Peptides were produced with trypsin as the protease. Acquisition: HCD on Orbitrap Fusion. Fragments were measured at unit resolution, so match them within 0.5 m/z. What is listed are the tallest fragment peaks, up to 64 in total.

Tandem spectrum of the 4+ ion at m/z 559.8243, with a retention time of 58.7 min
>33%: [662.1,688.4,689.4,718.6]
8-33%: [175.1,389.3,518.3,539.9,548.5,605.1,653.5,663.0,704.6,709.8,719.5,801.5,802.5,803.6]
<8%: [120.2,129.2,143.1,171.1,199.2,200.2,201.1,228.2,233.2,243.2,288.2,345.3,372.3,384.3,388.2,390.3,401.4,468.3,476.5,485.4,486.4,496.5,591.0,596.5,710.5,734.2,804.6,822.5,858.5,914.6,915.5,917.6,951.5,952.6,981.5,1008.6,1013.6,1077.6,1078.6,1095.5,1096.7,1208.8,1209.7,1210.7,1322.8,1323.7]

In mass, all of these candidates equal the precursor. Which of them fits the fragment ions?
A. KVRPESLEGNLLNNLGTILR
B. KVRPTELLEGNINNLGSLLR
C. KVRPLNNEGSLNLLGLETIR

Candidate C.

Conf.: high, 99%
Ions assigned: 175.1 (y1) | 288.2 (y2) | 389.3 (y3) | 518.3 (y4) | 688.4 (y6) | 801.5 (y7) | 401.4 (y7(2+)) | 914.6 (y8) | 228.2 (b2) | 384.3 (b3) | 951.5 (b8) | 476.5 (b8(2+)) | 1008.6 (b9) | 1095.5 (b10) | 548.5 (b10(2+)) | 1208.8 (b11) | 605.1 (b11(2+)) | 1322.8 (b12) | 662.1 (b12(2+)) | 718.6 (b13(2+)) | 372.3 (y3-NH3) | 1077.6 (b10-H2O) | 709.8 (b13-H2O(2+) or b13-NH3(2+)) | 390.3 (y3 13C) | 689.4 (y6 13C) | 802.5 (y7 13C) | 915.5 (y8 13C) | 952.6 (b8 13C) | 1096.7 (b10 13C) | 1209.7 (b11 13C) | 1323.7 (b12 13C)